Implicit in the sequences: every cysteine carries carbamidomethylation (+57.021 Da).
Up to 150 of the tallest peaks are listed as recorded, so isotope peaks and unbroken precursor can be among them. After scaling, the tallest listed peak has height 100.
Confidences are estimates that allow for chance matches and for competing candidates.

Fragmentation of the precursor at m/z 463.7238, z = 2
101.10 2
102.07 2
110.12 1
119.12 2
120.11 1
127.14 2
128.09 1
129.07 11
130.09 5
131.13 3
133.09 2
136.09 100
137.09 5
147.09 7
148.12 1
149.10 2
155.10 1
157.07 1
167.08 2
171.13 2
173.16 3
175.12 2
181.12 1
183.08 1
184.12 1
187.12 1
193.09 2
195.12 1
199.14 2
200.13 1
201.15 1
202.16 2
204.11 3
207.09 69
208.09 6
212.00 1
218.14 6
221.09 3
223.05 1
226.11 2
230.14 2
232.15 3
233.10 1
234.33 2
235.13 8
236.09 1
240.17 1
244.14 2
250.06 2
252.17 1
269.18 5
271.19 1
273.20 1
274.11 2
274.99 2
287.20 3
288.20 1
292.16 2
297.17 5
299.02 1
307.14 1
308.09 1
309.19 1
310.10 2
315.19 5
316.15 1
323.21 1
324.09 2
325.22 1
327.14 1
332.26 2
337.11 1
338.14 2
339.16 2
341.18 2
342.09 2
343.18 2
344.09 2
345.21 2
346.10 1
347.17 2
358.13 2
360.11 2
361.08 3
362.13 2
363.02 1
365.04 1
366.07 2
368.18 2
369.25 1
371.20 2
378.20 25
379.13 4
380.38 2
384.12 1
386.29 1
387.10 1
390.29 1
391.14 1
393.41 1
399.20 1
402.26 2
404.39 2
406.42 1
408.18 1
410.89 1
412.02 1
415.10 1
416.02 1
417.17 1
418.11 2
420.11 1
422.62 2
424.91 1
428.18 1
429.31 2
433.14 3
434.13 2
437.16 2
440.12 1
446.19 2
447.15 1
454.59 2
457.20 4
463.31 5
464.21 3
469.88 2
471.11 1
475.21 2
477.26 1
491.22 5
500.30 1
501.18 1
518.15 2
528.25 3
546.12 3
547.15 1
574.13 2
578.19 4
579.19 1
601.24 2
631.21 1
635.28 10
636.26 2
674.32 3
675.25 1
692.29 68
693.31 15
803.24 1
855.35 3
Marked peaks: 147.09 y1 | 218.14 y2 | 378.20 y3 | 491.22 y4 | 578.19 y5 | 635.28 y6 | 692.29 y7 | 855.35 y8 | 235.13 b2 | 129.07 y1-H2O | 361.08 y3-NH3 | 674.32 y7-H2O | 418.11 b5-H2O | 207.09 a2 | 136.09 imm. Y | 379.13 y3 isotope | 579.19 y5 isotope | 636.26 y6 isotope | 675.25 y7-H2O isotope | 693.31 y7 isotope
Putative IDs:
1. AYGGSICAK | 0.99
Mods: only the fixed ones; Molecular formula: C39H63N11O13S; Monoisotopic mass: 925.4328 Da; Explained intensity: 60%; Precursor neutral mass: 925.433 Da; Order taken from the database: none

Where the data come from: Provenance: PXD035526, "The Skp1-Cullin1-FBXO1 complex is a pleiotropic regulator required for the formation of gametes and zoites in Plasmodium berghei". The biological source of the sample is Plasmodium berghei anka. Sample conditions: strain: ANKA; extract: anti-HA co-immunoprecipitation. The fragment scans are low resolution (about ±0.5 m/z).